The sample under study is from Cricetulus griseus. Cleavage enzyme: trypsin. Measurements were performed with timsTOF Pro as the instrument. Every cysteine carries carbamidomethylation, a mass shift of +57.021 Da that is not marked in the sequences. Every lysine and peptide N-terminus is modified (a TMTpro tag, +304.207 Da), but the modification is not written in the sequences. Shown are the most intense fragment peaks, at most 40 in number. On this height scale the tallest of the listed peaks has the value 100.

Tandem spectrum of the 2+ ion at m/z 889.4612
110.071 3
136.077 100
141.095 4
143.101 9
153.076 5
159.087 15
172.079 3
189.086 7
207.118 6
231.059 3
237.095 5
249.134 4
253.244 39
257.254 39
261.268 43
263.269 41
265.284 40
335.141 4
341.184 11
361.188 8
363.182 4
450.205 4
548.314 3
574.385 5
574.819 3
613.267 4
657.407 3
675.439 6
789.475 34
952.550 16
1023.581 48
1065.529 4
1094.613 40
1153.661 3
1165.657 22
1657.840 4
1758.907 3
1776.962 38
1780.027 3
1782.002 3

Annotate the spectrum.
- y_4, 450.205
- y_5 +Y, 613.267
- b_3 +VGL, 574.385
- b_4 +T, 675.439
- b_5 +N, 789.475
- b_6 +Y, 952.550
- b_7 +A, 1023.581
- b_8 +A, 1094.613
- b_9 +A, 1165.657
- immonium Y, 136.077

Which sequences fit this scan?
VGLTNYAAAYCTGL, 0.99

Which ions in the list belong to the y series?
y4 and y5.

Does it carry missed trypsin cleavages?
None.

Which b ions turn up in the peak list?
b3, b4, b5, b6, b7, b8 and b9.